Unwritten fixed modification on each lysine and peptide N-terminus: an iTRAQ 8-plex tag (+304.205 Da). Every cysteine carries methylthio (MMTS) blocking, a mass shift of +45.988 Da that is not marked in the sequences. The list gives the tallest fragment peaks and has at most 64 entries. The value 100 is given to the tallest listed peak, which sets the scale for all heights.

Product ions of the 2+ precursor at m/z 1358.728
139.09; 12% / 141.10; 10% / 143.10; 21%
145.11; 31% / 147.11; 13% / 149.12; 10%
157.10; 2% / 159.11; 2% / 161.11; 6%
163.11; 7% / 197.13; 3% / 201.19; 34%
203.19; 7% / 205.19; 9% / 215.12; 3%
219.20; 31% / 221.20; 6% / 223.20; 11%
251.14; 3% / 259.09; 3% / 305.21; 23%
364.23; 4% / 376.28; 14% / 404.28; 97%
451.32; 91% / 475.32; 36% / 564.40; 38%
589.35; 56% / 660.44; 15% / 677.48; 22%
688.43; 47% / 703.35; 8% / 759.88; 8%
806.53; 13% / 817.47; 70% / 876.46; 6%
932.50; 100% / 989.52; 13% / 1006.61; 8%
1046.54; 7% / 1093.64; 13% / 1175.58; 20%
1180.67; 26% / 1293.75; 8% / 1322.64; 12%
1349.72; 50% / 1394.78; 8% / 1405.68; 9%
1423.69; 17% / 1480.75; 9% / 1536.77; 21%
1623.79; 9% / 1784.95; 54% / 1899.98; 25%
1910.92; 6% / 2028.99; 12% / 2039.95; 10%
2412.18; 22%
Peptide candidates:
1. VANVEN(deam)GGEFTISSAEEIIK	0.99
Mods: deamidation on N6
Share of listed intensity explained: 75%
Protein: Glutaredoxin-dependent peroxiredoxin (LLUT_LOCUS25056, A0AAV1XQZ1)
Protein positions: 141-160
Measured neutral mass: 2715.441 Da
Order not fixed by the main ion series: A15-E16
Matched peaks: 259.09 is EE internal; 305.21 is cleaved tag; 404.28 is b1; 451.32 is y1; 475.32 is b2; 564.40 is y2; 589.35 is b3; 660.44 is a4; 677.48 is y3; 688.43 is b4; 806.53 is y4; 817.47 is b5; 932.50 is b6; 989.52 is b7; 1006.61 is y6; 1046.54 is b8; 1093.64 is y7; 1175.58 is b9; 1180.67 is y8; 1293.75 is y9; 1322.64 is b10; 1349.72 is precursor-H2O++; 1405.68 is b11-H2O; 1423.69 is b11; 1536.77 is b12; 1623.79 is b13; 1784.95 is y14; 1899.98 is y15; 1910.92 is b16; 2039.95 is b17

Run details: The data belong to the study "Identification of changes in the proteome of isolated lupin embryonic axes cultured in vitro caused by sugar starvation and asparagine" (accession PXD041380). The study's record names Lupinus albus and Lupinus mutabilis. Conditions of this sample: material: embryonic axes; time: 96 h in vitro culture; medium: Heller medium. Digestion protease: trypsin. Note that the instrument was Q Exactive.